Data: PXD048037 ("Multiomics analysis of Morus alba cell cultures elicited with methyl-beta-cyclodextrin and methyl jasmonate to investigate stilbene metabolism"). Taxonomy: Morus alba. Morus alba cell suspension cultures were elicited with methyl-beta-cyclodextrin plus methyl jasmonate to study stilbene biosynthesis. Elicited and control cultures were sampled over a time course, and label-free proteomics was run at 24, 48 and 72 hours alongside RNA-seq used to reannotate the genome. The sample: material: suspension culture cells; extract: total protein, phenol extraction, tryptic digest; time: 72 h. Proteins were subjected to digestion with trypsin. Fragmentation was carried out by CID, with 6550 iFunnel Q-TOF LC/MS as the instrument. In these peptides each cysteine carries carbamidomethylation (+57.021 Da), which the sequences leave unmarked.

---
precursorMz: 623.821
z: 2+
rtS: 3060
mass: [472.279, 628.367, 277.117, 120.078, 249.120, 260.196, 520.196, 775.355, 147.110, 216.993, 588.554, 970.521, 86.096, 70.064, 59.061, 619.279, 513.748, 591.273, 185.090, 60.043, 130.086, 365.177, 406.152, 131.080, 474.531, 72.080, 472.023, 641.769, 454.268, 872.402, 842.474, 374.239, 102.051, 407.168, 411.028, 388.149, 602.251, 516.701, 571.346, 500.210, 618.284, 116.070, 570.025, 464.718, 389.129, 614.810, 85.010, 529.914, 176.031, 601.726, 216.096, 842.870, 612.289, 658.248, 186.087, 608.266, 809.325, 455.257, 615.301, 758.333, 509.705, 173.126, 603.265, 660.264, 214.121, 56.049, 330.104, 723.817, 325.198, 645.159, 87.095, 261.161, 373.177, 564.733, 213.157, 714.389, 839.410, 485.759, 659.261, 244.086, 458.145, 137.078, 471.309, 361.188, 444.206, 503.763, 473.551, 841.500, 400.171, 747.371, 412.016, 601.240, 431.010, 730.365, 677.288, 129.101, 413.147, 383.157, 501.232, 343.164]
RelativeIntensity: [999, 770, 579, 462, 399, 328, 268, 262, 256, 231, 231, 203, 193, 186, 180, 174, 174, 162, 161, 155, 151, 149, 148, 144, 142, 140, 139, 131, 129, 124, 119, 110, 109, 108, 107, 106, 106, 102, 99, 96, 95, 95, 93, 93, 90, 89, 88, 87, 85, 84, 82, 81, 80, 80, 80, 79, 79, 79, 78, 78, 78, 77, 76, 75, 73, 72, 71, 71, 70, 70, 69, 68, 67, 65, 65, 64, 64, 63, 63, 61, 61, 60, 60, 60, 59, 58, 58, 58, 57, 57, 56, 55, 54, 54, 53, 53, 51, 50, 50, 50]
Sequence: FEENVGVPDLK
P(correct): 0.99
Not ruled out: none
Mods: none; Chemical formula: C56H87N13O19; Calculated mass: 1245.6241 Da; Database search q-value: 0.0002; Observed mass: 1245.627 Da
Fragment annotation: 147.110 [y1] | 260.196 [y2] | 472.279 [y4] | 571.346 [y5] | 628.367 [y6] | 970.521 [y9] | 485.759 [y9^2+] | 277.117 [b2] | 520.196 [b4] | 619.279 [b5] | 775.355 [b7] | 872.402 [b8] | 129.101 [y1-18] | 130.086 [y1-17] | 454.268 [y4-18] | 455.257 [y4-17] | 388.149 [b3-18] | 602.251 [b5-17] | 659.261 [b6-17] | 758.333 [b7-17] | 249.120 [a2] | 591.273 [a5] | 614.810 [precursor-18^2+] | 615.301 [precursor-17^2+] | 70.064 [imm. P] | 72.080 [imm. V] | 86.096 [imm. L/I] | 120.078 [imm. F]